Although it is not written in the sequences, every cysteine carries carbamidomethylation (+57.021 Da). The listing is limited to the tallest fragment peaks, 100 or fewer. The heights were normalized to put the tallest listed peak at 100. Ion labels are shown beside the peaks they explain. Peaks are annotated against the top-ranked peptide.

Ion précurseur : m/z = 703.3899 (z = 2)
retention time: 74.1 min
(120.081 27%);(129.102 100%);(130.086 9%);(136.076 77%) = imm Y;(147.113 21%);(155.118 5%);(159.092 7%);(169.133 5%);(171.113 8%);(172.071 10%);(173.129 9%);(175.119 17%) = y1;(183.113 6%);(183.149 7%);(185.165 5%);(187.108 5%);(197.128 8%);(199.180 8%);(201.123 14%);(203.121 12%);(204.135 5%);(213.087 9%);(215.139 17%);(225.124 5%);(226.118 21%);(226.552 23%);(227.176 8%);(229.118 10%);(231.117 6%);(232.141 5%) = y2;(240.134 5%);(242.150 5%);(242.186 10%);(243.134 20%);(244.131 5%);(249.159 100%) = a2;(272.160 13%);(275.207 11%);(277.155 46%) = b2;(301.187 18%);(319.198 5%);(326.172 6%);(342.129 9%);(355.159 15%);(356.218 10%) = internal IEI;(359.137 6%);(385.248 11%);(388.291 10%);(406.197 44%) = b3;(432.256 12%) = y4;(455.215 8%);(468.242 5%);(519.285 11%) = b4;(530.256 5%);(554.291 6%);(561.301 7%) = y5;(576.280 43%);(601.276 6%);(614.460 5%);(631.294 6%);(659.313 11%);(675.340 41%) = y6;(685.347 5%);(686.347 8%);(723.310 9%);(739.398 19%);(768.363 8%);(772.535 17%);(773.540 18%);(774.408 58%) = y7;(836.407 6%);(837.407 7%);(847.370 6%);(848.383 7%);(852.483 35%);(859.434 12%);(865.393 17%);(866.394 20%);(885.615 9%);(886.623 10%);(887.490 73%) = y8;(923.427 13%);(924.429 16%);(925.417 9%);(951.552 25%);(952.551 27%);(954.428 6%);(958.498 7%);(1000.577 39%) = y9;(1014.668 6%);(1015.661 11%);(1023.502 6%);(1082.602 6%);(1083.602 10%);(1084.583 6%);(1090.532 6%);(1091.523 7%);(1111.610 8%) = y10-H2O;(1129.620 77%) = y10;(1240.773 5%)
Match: YIEILVNETVGR - confident, 99%
Modified residues: none | Theoretical neutral mass: 1404.7613 Da | Error: +2.8 ppm | Explained intensity: 39% | Bond coverage: 9 of 11 | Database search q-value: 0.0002 | Source protein: Glycosidase (Ferpe_1425, H9UDA4) | Protein's organism: Fervidobacterium pennivorans
Likely also present: IGVKPEDIVMVSIM[+15.9949]PCTAK, 3+, precursor 702.03. Ions: 147.113: y1; 171.113: b2; 319.198: y3; 576.280: y5; 723.310: y6; 739.398: b7; 852.483: b8; 923.427: y8; 951.552: b9

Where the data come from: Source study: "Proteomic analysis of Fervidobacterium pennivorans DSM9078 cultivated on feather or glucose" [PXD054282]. Source species: Fervidobacterium pennivorans DSM 9078. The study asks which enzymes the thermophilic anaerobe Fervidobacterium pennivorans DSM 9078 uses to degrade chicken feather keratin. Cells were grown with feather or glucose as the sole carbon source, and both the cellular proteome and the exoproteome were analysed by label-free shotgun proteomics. The sample was digested using trypsin. The instrument used was Orbitrap Exploris 480.